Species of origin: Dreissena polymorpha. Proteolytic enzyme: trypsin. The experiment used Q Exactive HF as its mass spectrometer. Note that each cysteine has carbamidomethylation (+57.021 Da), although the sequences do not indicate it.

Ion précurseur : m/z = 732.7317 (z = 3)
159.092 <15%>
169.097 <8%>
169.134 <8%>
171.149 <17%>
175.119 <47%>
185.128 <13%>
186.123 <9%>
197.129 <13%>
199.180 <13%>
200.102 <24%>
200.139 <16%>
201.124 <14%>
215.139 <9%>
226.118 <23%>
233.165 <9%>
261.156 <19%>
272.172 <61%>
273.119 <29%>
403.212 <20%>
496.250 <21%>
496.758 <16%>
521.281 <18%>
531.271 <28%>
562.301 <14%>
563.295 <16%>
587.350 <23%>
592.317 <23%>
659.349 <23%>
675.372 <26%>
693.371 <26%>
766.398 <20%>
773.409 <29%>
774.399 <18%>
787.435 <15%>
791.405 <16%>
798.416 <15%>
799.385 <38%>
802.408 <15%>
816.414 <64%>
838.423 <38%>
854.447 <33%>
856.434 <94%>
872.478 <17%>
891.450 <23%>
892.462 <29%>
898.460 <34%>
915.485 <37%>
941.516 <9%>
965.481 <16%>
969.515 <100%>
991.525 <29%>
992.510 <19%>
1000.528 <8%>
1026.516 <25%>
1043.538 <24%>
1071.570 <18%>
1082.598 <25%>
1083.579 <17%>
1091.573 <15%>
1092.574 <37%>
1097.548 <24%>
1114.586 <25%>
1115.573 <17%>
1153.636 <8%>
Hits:
  AAIQHATYIIAQVNK(+43.01)QMPR (0.90)
Modified residues: carbamylation on K15
Elemental formula: C96H158N30O27S
From protein: Acetyl-CoA hydrolase (DPMN_118906, A0A9D4JRH9)
Location: 176-194
Peak labels: y1 at 175.119; internal AI at 185.128; internal AQ at 200.102; y2 at 272.172; y3 at 403.212; b5 at 521.281; y4 at 531.271; b6 at 592.317; b7 at 693.371; y6-NH3 at 799.385; y6 at 816.414; b8-H2O at 838.423; b8 at 856.434; y7-NH3 at 898.460; y7 at 915.485; a9 at 941.516; b9 at 969.515; y8-NH3 at 1026.516; y8 at 1043.538; b10 at 1082.598; y9-NH3 at 1097.548; y9 at 1114.586; b11 at 1153.636